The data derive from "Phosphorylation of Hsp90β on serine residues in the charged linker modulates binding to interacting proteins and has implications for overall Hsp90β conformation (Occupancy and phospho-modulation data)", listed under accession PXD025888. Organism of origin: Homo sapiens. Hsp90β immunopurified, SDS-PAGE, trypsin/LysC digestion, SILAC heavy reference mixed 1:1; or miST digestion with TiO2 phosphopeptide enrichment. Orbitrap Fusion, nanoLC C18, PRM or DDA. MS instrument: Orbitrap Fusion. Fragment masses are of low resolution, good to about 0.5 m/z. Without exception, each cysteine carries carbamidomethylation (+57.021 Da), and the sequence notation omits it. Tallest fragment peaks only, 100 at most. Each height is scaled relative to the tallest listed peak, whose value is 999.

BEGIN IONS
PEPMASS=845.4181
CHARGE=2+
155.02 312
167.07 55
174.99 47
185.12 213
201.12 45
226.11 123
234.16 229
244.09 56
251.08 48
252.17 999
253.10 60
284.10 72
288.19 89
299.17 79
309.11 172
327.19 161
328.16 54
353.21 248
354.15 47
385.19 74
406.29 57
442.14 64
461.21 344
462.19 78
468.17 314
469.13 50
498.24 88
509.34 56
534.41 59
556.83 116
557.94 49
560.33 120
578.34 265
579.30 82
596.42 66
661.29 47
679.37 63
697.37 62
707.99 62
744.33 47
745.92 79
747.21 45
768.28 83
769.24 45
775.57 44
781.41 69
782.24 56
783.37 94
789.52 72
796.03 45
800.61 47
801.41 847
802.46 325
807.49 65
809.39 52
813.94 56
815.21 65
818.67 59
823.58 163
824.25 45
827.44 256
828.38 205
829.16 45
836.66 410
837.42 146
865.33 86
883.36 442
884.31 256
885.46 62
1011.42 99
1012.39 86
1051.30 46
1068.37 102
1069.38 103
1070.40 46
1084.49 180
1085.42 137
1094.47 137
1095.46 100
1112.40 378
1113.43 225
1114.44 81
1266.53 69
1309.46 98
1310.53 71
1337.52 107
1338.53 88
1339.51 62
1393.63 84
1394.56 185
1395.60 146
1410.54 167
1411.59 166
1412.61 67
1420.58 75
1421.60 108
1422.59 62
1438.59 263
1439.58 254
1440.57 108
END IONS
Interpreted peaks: y1 +K[Label:13C(6)15N(2)] 155.02 | y2 +P 252.17 | y6 578.34 | y8 +QT 807.49 | b3 +R[Label:13C(6)15N(4)]WD 468.17 | b5 +QT 697.37 | b6 +A 768.28 | b7 +D 883.36 | b8 +Q 1011.42 | b9 +T 1112.40 | b9++ 556.83 | b11 +PG 1266.53 | b13 +AT 1438.59 | y2-H2O 234.16 | y4-H2O 406.29 | y6-H2O 560.33 | y7-H2O 661.29 | b7-H2O 865.33 | b13-H2O 1420.58 | b13-NH3 1421.60 | a9 1084.49 | y3 or b2 353.21 | y11 or b9-H2O 1094.47 | y13 or b12 1337.52 | p-H2O++ 836.66 | b3 M+1 469.13 | b6 M+1 769.24 | b7 M+1 884.31 | b9 M+1 1113.43 | b13-NH3 M+1 1422.59 | b13 M+1 1439.58
Possible sequences:
1) R[Label:13C(6)15N(4)]WDQTADQTPGATPK[Label:13C(6)15N(2)] (99%)
Modified residues: a heavy SILAC label on R1 and a heavy SILAC label on K15; Formula: C59[13C]12H110N16[15N]6O25; Mass error: -1.2 ppm; Share of listed intensity explained: 46%; Cleavages seen: 9 of 14; Source protein: Splicing factor 3B subunit 1 (SF3B1, O75533); Species: Homo sapiens; Residues the ladder does not order: R1-D3, Q4-T5, P10-G11, A12-T13